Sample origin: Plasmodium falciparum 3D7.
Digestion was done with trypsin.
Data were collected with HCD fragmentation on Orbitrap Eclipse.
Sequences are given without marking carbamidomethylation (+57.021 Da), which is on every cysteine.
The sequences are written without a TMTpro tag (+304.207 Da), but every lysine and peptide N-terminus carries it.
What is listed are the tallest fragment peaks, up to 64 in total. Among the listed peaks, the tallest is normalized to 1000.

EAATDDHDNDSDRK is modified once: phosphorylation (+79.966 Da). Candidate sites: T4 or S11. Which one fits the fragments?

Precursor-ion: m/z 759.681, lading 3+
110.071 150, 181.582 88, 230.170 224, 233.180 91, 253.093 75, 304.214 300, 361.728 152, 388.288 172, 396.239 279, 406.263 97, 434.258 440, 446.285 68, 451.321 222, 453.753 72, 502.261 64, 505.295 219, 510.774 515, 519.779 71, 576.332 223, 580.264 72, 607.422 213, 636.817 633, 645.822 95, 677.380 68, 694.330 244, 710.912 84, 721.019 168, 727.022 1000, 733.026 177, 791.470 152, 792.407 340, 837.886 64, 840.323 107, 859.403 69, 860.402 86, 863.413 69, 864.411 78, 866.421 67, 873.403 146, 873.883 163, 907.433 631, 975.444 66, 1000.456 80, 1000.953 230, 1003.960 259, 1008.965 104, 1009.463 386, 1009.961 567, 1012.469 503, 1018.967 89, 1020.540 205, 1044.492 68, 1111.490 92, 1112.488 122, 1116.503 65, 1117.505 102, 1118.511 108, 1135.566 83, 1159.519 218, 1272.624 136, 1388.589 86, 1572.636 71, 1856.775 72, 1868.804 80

The residue carrying it is S11: EAATDDHDNDS(+79.97)DRK. b5 at 792.407, b6 at 907.433 and b8 at 1159.519 will fit S11 but will not fit T4.

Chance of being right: 0.99
Fragment assignments: [(110.071, "imm. H"), (253.093, "internal-DH"), (304.214, "y2²⁺"), (361.728, "y3²⁺"), (396.239, "y4-H3PO4²⁺"), (406.263, "a1"), (434.258, "b1"), (451.321, "y1"), (453.753, "y5-H3PO4²⁺"), (505.295, "b2"), (510.774, "y6-H3PO4²⁺"), (576.332, "b3"), (580.264, "b8²⁺"), (607.422, "y2"), (636.817, "y8-H3PO4²⁺"), (677.380, "b4"), (694.330, "y9-H3PO4²⁺"), (727.022, "precursor-H3PO4³⁺"), (791.470, "y4-H3PO4"), (792.407, "b5"), (837.886, "y12-H3PO4²⁺"), (873.403, "y13-H3PO4²⁺"), (907.433, "b6"), (1020.540, "y6-H3PO4"), (1044.492, "b7"), (1118.511, "y6"), (1135.566, "y7-H3PO4"), (1159.519, "b8"), (1272.624, "y8-H3PO4"), (1388.589, "b10"), (1572.636, "b12-H3PO4")]